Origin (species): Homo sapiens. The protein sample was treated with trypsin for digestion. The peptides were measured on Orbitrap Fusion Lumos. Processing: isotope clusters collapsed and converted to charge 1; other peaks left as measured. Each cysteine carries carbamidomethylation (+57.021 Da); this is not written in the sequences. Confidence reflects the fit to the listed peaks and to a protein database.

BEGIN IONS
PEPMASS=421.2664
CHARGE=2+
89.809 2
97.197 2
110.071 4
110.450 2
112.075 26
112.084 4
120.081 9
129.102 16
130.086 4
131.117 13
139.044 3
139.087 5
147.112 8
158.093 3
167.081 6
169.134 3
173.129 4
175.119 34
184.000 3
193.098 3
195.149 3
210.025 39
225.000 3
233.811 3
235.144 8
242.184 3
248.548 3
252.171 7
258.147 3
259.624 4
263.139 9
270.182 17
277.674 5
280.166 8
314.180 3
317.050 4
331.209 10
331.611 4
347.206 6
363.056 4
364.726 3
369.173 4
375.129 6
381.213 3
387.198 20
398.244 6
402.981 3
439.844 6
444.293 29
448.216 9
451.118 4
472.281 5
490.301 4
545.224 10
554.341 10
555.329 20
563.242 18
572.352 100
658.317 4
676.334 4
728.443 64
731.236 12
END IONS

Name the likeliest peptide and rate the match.
LVGQLK[Formyl]R (confidence 85%); another sequence or form (confidence 15%)

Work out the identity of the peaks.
{"y1 +R": 175.119, "y2 +K[Formyl]": 331.209, "y3 +L": 444.293, "y4 +Q": 572.352, "y6 +VG": 728.443, "y6 2+": 364.726, "b3 +LVG": 270.182, "b4 +Q": 398.244, "y1-NH3": 158.093, "y2-NH3": 314.180, "y4-H2O": 554.341, "y4-NH3": 555.329, "b2-H2O": 195.149, "b3-H2O": 252.171, "b4-NH3": 381.213, "a3": 242.184}

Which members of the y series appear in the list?
y1, y2, y3, y4 and y6.

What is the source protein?
5'-deoxynucleotidase HDDC2 (HDDC2, Q7Z4H3), residues 23 to 29.

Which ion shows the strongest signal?
The peak at m/z 572.352 belongs to y4, i.e. the last 4 residues (QLKR), charge 1+.